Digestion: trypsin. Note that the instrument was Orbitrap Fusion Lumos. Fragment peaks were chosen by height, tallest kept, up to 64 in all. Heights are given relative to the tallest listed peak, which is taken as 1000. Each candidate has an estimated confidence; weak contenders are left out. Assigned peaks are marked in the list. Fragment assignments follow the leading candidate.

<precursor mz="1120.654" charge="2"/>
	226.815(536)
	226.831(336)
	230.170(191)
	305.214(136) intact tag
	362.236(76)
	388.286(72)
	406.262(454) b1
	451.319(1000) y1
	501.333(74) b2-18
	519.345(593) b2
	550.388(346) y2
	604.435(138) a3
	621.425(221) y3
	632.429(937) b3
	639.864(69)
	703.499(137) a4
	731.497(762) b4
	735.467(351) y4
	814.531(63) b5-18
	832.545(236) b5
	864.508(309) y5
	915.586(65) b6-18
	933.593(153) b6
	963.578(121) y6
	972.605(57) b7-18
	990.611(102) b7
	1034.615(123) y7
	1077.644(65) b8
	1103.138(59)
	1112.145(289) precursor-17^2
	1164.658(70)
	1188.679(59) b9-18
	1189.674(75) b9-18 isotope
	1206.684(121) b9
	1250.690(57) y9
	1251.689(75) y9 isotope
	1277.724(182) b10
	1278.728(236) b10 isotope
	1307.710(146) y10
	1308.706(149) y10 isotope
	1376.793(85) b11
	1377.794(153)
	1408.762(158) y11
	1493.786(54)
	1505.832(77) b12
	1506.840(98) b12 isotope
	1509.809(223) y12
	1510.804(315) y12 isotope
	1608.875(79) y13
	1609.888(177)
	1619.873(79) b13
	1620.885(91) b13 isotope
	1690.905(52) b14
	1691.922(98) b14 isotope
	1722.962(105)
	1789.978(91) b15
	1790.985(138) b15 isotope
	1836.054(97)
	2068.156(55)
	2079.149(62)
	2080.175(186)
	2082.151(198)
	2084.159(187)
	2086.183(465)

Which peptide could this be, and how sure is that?
[+304.2071]-TLLVTTGSEAVENAVK[+304.2071], near certain

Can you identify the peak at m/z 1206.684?
The ion b9 accounts for m/z 1206.684: the first 9 residues (TLLVTTGSE), charge 1+.

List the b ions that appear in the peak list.
b1, b2, b3, b4, b5, b6, b7, b8, b9, b10, b11, b12, b13, b14 and b15.